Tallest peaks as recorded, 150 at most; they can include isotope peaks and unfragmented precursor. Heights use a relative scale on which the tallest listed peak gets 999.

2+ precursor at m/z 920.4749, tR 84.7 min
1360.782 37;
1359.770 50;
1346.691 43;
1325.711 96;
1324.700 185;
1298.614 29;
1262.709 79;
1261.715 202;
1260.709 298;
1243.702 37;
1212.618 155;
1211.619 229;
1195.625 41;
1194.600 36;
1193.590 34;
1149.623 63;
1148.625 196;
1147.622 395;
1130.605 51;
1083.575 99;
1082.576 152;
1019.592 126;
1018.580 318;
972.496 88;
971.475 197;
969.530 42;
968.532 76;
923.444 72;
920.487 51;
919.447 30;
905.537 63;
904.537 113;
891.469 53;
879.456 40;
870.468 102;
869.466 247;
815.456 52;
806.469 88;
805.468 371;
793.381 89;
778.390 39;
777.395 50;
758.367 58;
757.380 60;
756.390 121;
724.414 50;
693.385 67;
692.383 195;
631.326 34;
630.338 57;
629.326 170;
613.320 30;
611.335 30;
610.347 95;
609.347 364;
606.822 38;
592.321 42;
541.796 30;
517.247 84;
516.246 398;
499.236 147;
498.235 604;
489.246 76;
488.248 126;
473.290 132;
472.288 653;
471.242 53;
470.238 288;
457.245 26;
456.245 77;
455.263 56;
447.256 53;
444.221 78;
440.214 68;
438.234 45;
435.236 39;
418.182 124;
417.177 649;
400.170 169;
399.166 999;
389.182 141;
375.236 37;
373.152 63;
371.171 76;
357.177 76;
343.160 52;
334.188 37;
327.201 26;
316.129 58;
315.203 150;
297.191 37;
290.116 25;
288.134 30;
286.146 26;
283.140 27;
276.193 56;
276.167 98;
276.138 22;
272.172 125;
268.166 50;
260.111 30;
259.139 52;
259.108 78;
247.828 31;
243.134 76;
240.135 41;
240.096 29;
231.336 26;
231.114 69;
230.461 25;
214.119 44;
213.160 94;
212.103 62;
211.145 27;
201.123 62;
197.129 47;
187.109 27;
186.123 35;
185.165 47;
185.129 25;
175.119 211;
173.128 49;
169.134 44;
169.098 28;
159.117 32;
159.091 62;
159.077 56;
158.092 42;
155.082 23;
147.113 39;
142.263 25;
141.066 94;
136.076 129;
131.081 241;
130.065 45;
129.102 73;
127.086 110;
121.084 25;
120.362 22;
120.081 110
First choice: (pyro)-QFGTVLENVIM(ox)HPVTR [99%]
PTMs: cyclisation to pyroglutamate on the N-terminus and oxidation on M11; Explained intensity: 78%; Bonds covered: 14 of 15; Protein: phosphoenolpyruvate carboxykinase (ATP) (PTSG_03233, F2U4L5); Stretches of unproven order: Q1-F2
Annotated peaks: {"120.081": "imm F", "121.084": "imm F isotope", "131.081": "internal-GT-CO", "141.066": "internal-GT-H2O", "158.092": "y1-NH3", "159.077": "internal-GT", "169.134": "internal-PV-CO", "173.128": "internal-TV-CO", "175.119": "y1", "185.165": "internal-VL-CO", "186.123": "internal-NV-CO", "197.129": "internal-PV", "201.123": "internal-TV", "213.160": "internal-VL", "214.119": "internal-NV", "231.114": "a2", "243.134": "internal-LE", "259.108": "b2", "259.139": "y2-NH3", "260.111": "b2 isotope", "276.167": "y2", "288.134": "a3", "316.129": "b3", "327.201": "internal-NVI", "334.188": "internal-HPV", "343.160": "internal-ENV", "357.177": "internal-LEN", "375.236": "y3", "389.182": "a4", "399.166": "b4-H2O", "400.170": "b4-H2O isotope", "417.177": "b4", "418.182": "b4 isotope", "435.236": "internal-HPVT", "455.263": "y4-NH3", "456.245": "internal-VLEN", "457.245": "internal-VLEN isotope", "472.288": "y4", "473.290": "y4 isotope", "488.248": "a5", "489.246": "a5 isotope", "498.235": "b5-H2O", "499.236": "b5-H2O isotope", "516.246": "b5", "517.247": "b5 isotope", "541.796": "y9 2+", "592.321": "y5-NH3", "609.347": "y5", "610.347": "y5 isotope", "629.326": "b6", "692.383": "y6-CH4SO", "693.385": "y6-CH4SO isotope", "756.390": "y6", "758.367": "b7", "805.468": "y7-CH4SO", "806.469": "y7-CH4SO isotope", "869.466": "y7", "870.468": "y7 isotope", "904.537": "y8-CH4SO", "905.537": "y8-CH4SO isotope", "968.532": "y8", "969.530": "y8 isotope", "971.475": "b9", "1018.580": "y9-CH4SO", "1019.592": "y9-CH4SO isotope", "1082.576": "y9", "1083.575": "y9 isotope", "1147.622": "y10-CH4SO", "1148.625": "y10-CH4SO isotope", "1149.623": "y10-CH4SO 2nd isotope", "1194.600": "y10-NH3", "1211.619": "y10", "1212.618": "y10 isotope", "1260.709": "y11-CH4SO", "1261.715": "y11-CH4SO isotope", "1262.709": "y11-CH4SO 2nd isotope", "1324.700": "y11", "1325.711": "y11 isotope", "1359.770": "y12-CH4SO", "1360.782": "y12-CH4SO isotope"}

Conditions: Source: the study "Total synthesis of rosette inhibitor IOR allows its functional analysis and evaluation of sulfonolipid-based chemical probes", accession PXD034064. Proteins were proteolysed with trypsin.